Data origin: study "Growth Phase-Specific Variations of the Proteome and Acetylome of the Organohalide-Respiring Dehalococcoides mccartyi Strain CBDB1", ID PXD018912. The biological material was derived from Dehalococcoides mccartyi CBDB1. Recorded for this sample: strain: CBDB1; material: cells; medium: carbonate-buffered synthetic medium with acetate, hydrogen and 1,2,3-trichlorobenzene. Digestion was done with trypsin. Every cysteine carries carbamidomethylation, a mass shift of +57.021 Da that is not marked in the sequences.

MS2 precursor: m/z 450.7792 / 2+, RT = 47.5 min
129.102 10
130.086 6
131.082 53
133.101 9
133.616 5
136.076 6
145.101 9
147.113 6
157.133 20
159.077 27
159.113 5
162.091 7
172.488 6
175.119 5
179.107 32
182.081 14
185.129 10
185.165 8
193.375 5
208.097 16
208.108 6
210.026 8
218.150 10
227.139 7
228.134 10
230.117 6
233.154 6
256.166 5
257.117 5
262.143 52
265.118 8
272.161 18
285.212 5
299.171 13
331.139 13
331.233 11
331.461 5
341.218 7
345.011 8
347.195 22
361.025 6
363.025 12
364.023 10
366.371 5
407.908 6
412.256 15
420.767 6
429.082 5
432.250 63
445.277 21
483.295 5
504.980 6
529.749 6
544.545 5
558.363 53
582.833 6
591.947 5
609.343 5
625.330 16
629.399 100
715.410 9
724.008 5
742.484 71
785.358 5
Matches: {"SALAINLAK": "99%"}
Modified residues: none | Chemical formula: C40H73N11O12 | Calculated monoisotopic mass: 899.5440 Da | Explained intensity: 50% | Bonds covered: 7 of 8 | From protein: tRNA dimethylallyltransferase (miaA, Q3ZXC6) | Protein's organism: Dehalococcoides mccartyi | Order not shown by the fragments: S1-A2
Fragment matches:
129.102 10 y1-H2O
130.086 6 y1-NH3
131.082 53 a2
133.101 9 unknown
133.616 5 unknown
136.076 6 unknown
145.101 9 unknown
147.113 6 y1
157.133 20 internal-AL-CO
159.077 27 b2
159.113 5 unknown
162.091 7 unknown
172.488 6 unknown
175.119 5 unknown
179.107 32 unknown
182.081 14 unknown
185.129 10 internal-AL
185.165 8 unknown
193.375 5 unknown
208.097 16 unknown
208.108 6 unknown
210.026 8 unknown
218.150 10 y2
227.139 7 unknown
228.134 10 internal-IN
230.117 6 unknown
233.154 6 unknown
256.166 5 internal-ALA
257.117 5 unknown
262.143 52 unknown
265.118 8 unknown
272.161 18 b3
285.212 5 unknown
299.171 13 internal-AIN
331.139 13 unknown
331.233 11 y3
331.461 5 unknown
341.218 7 internal-INL
345.011 8 unknown
347.195 22 unknown
361.025 6 unknown
363.025 12 unknown
364.023 10 unknown
366.371 5 unknown
407.908 6 unknown
412.256 15 internal-LAIN
420.767 6 unknown
429.082 5 unknown
432.250 63 unknown
445.277 21 y4
483.295 5 unknown
504.980 6 unknown
529.749 6 unknown
544.545 5 unknown
558.363 53 y5
582.833 6 unknown
591.947 5 unknown
609.343 5 unknown
625.330 16 unknown
629.399 100 y6
715.410 9 unknown
724.008 5 unknown
742.484 71 y7
785.358 5 unknown